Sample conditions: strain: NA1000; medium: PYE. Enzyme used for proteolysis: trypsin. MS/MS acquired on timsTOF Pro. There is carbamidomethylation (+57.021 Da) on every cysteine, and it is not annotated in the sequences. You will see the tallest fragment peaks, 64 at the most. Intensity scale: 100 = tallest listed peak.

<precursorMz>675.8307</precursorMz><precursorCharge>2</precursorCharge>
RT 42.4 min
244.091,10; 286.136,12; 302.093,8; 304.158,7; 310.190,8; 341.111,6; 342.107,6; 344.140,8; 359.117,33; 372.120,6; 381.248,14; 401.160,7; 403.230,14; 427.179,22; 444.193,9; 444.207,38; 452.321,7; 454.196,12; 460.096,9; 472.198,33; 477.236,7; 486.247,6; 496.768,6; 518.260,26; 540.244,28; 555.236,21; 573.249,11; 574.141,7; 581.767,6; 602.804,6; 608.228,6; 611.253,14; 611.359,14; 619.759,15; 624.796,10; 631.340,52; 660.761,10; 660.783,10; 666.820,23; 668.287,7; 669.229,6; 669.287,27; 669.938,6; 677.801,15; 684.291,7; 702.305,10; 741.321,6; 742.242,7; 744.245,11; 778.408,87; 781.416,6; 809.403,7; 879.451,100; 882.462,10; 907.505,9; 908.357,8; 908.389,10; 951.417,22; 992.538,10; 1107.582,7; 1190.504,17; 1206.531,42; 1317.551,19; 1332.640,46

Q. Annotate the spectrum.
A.
y7	879.451
y6	778.408
y5	631.340
a5	444.207
b5	472.198
b4	359.117
y4	518.260
prec-H2O^2	666.820
b6-H2O	555.236
y3	403.230
b5-H2O	454.196
b6	573.249
b3	244.091
y8	992.538
b7-H2O	702.305
int(DLTF)	477.236
y2	304.158
y9	1107.582
y8^2	496.768
b4-H2O	341.111
y10-H2O^2	602.804

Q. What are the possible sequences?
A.
* GADDLTFLDVER (confidence 99%)

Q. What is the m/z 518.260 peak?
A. m/z 518.260 corresponds to y4, i.e. the last 4 residues (DVER), charge 1+.

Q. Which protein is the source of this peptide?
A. Cytochrome P450 family protein (CCNA_03092, A0A0H3CCC4), residues 200 to 211.